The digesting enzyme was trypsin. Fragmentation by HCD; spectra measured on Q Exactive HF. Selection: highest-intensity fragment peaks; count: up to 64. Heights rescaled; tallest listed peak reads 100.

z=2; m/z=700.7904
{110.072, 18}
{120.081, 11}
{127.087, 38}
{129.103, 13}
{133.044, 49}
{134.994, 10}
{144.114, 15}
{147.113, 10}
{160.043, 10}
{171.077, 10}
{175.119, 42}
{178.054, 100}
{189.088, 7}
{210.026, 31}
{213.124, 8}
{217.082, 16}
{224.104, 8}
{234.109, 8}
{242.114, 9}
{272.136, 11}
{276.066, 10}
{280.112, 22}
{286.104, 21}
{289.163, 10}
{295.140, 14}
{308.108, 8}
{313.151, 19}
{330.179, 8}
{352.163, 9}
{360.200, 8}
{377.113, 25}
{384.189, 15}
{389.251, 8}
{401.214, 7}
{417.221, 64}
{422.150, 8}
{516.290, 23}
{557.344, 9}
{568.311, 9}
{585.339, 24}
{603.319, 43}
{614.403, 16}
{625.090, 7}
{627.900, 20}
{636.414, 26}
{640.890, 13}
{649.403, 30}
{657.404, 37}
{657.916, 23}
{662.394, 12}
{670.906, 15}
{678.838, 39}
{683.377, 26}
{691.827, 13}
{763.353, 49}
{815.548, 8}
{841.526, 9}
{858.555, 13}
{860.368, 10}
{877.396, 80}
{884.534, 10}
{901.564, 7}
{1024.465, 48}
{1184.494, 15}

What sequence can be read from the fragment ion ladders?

For the precursor at m/z 700.7904 in charge state 2+, the neutral mass is 1399.566 Da.

y series (read from the C-terminus; start 19.018, water plus a proton):
y1 175.119: +156.101 = R
y2 289.163: +114.044 = N
y3 360.200: +71.037 = A
y4 417.221: +57.021 = G
y5 516.290: +99.069 = V
y6 603.319: +87.029 = S
y7 763.353: +160.034 = C(+57.02)
y8 877.396: +114.043 = N
y9 1024.465: +147.069 = F
y10 1184.494: +160.029 = C(+57.02)
The whole peptide (MH+) lies 216.08 above the last y ion, matching a gap (could be D + T, or E + S, in either order)

b series, N-terminal end first, starting from the mass of a proton (1.007):
b2 217.082: +216.075 = a gap (could be D + T, or E + S, in either order)
b3 377.113: +160.031 = C(+57.02)

The steps fix [216.075 Da]C[Carbamidomethyl]FNC[Carbamidomethyl]SVGANR, where a mass stands for residues that they leave open.

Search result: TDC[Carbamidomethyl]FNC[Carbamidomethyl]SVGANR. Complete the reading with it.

Gap 216.075 -> TD (216.075)
The peptide's calculated mass is 1399.561 Da.

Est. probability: 99%
Fragment annotation: {"y8": 877.396, "y4": 417.221, "y7": 763.353, "imm(C(cam))": 133.044, "y9": 1024.465, "y6": 603.319, "y1": 175.119, "b3": 377.113, "y5": 516.290, "b2": 217.082, "y10": 1184.494, "y2-17": 272.136, "imm(F)": 120.081, "y2": 289.163, "y8-17": 860.368, "y3": 360.200, "int C[Carbamidomethyl]FN": 422.150, "a2": 189.088}